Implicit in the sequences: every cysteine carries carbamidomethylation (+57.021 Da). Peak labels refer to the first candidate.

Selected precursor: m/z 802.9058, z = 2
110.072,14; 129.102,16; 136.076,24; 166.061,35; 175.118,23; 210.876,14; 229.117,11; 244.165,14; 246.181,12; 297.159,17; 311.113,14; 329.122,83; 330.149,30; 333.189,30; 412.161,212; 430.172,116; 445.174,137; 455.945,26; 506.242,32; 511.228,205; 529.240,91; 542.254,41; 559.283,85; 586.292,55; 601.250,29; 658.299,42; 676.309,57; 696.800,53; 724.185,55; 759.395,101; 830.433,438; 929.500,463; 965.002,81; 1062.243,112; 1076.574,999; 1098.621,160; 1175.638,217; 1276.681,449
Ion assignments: 175.118 [y1]; 333.189 [y3]; 559.283 [y5]; 759.395 [y7]; 830.433 [y8]; 929.500 [y9]; 1076.574 [y10]; 1175.638 [y11]; 1276.681 [y12]; 166.061 [b1]; 329.122 [b2]; 430.172 [b3]; 529.240 [b4]; 676.309 [b5]; 542.254 [y5-17]; 311.113 [b2-18]; 412.161 [b3-18]; 511.228 [b4-18]; 658.299 [b5-18]; 110.072 [Imm-H]; 136.076 [Imm-Y]
Sequence: [Formyl]-HYTVFVASIPESAR [probable]
Modified residues: formylation on the N-terminus | Formula: C73H109N19O22 | Calculated mass: 1603.7995 Da | Protein: Nudix hydrolase domain-containing protein (CHLRE_12g551800v5, A0A2K3D649) | Protein positions: 89-102 | Protein's organism: Chlamydomonas reinhardtii | Neutral mass: 1603.797 Da

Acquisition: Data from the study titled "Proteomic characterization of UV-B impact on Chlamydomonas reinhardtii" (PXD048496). The sample was obtained from Chlamydomonas reinhardtii. Recorded for this sample: material: cells, membrane-enriched pellet; treatment: UV-B; time: 16 h; medium: High Salt Medium. Proteins were subjected to digestion with trypsin. Data were collected on Q Exactive HF.